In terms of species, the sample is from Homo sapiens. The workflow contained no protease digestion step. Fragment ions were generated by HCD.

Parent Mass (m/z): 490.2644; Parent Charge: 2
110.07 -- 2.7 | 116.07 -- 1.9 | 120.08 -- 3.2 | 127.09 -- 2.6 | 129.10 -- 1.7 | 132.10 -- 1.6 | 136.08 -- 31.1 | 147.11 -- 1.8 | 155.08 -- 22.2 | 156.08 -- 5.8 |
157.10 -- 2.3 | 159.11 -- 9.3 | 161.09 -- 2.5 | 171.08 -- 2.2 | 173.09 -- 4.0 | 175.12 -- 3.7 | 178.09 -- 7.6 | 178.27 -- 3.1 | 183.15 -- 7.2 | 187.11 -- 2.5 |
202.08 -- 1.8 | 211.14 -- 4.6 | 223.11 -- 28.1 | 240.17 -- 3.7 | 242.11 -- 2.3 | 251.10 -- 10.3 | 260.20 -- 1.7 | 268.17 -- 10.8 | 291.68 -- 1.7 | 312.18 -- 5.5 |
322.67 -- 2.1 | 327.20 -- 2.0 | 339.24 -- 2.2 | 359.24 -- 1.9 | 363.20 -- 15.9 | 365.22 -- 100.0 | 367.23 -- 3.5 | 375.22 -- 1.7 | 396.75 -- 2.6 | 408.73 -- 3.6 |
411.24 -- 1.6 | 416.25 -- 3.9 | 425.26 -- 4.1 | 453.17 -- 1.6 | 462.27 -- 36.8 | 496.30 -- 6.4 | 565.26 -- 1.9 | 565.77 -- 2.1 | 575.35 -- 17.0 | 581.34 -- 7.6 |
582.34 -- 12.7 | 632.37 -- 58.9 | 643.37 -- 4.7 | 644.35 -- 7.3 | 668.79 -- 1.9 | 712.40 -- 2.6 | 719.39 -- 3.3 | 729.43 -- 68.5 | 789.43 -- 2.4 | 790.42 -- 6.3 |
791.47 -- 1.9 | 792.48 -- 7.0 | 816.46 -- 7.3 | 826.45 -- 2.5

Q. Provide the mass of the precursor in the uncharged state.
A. Neutral mass = 2 × (m/z − 1.00728) = 978.514 Da.

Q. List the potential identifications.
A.
1. YSPGIVSTR: secure

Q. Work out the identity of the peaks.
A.
internal PG-CO: 127.09
imm. Y: 136.08
internal PG: 155.08
internal VS-CO: 159.11
y1: 175.12
internal VS: 187.11
a2: 223.11
internal SPG: 242.11
b2: 251.10
internal PGI: 268.17
y3: 363.20
y7²⁺: 365.22
internal PGIV: 367.23
y8²⁺: 408.73
y4: 462.27
y5: 575.35
y6: 632.37
y7-NH3: 712.40
y7: 729.43
y8: 816.46

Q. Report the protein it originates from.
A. General transcription factor 3C polypeptide 1 (GTF3C1, Q12789), residues 1652 to 1660.

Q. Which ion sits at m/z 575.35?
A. Peak m/z 575.35 -> y5: the last 5 residues (IVSTR), charge 1+.

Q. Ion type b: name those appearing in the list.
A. b2.